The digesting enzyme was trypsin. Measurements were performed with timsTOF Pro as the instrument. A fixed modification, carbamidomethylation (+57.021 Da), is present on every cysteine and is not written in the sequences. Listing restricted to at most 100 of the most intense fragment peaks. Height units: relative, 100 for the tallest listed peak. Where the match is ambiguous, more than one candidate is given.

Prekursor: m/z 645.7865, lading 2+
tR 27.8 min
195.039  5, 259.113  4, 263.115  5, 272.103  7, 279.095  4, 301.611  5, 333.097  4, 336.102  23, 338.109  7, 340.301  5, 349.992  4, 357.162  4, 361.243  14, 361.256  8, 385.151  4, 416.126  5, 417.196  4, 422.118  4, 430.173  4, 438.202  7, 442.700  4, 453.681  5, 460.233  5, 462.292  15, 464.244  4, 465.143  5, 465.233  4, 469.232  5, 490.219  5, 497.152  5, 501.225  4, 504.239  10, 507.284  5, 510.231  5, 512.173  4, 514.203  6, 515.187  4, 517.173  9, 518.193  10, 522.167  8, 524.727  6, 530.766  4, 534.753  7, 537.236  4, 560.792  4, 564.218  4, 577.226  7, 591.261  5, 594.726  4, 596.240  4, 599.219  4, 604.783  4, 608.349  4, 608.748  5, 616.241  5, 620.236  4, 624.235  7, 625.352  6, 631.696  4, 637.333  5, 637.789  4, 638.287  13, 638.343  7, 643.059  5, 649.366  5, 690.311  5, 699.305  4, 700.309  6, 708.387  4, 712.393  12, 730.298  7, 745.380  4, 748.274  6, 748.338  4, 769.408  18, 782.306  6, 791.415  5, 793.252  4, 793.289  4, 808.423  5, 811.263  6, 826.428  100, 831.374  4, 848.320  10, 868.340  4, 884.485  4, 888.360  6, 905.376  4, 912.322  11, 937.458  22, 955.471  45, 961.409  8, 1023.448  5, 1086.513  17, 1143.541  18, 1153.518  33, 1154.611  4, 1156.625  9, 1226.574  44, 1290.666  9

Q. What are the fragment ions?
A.
361.24: y3 +LTK
462.29: y4 +T
625.35: y5 +Y
712.39: y6 +S
769.41: y7 +G
826.43: y8 +G
955.47: y9 +E
1086.51: y10 +M
1143.54: y11 +G
336.10: b3 +M[+15.9949]GM
465.14: b4 +E
522.17: b5 +G
808.42: y8-18
937.46: y9-18
469.23: y9-18^2+
534.75: y10-18^2+
272.10: b3-64
515.19: b6-64
811.26: b8-18
912.32: b9-18
465.23: int SYTL

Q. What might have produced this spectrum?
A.
1. M[+15.9949]GMEGGSYTLTK	0.99

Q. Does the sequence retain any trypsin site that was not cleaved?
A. The peptide contains none.

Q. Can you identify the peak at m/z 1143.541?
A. What appears at m/z 1143.541 is y11, namely the last 11 residues (GMEGGSYTLTK), charge 1+.